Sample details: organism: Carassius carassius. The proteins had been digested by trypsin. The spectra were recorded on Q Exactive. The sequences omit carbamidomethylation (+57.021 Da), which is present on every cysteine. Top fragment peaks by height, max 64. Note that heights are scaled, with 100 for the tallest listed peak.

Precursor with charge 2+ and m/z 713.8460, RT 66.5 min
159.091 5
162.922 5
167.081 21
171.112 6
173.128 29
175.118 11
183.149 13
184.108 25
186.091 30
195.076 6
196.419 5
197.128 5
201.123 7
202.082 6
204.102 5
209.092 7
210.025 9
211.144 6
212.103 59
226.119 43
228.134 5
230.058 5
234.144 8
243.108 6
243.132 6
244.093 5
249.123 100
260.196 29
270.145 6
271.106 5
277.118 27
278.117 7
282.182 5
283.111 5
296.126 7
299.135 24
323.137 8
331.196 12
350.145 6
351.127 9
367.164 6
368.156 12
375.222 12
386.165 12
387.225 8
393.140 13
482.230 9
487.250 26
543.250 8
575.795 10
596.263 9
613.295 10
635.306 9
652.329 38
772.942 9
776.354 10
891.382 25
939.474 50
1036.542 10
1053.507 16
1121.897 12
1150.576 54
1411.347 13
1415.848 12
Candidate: FEPNSSINYDKL
Conf.: near certain, 99%
Also possible: nothing close
Theoretical neutral mass: 1425.6776 Da | Mass error: -0.1 ppm | Measured neutral mass: 1425.677 Da | Peptide ends: one end was not made by the enzyme | Order taken from the database: F1-E2, S5-I7, N8-Y9, K11-L12
Explained peaks:
159.091 5 unassigned
162.922 5 unassigned
167.081 21 unassigned
171.112 6 unassigned
173.128 29 unassigned
175.118 11 unassigned
183.149 13 unassigned
184.108 25 unassigned
186.091 30 unassigned
195.076 6 unassigned
196.419 5 unassigned
197.128 5 unassigned
201.123 7 unassigned
202.082 6 unassigned
204.102 5 unassigned
209.092 7 unassigned
210.025 9 unassigned
211.144 6 unassigned
212.103 59 unassigned
226.119 43 unassigned
228.134 5 unassigned
230.058 5 unassigned
234.144 8 unassigned
243.108 6 unassigned
243.132 6 unassigned
244.093 5 unassigned
249.123 100 a2+
260.196 29 y2+
270.145 6 unassigned
271.106 5 unassigned
277.118 27 b2+
278.117 7 unassigned
282.182 5 unassigned
283.111 5 unassigned
296.126 7 unassigned
299.135 24 int(PNS)
323.137 8 unassigned
331.196 12 unassigned
350.145 6 unassigned
351.127 9 unassigned
367.164 6 unassigned
368.156 12 unassigned
375.222 12 y3+
386.165 12 int(PNSS)
387.225 8 unassigned
393.140 13 int(NYD)
482.230 9 unassigned
487.250 26 unassigned
543.250 8 unassigned
575.795 10 y10++
596.263 9 unassigned
613.295 10 int(PNSSIN)
635.306 9 y5-NH3+
652.329 38 y5+
772.942 9 unassigned
776.354 10 unassigned
891.382 25 unassigned
939.474 50 y8+
1036.542 10 unassigned
1053.507 16 y9+
1121.897 12 unassigned
1150.576 54 y10+
1411.347 13 unassigned
1415.848 12 unassigned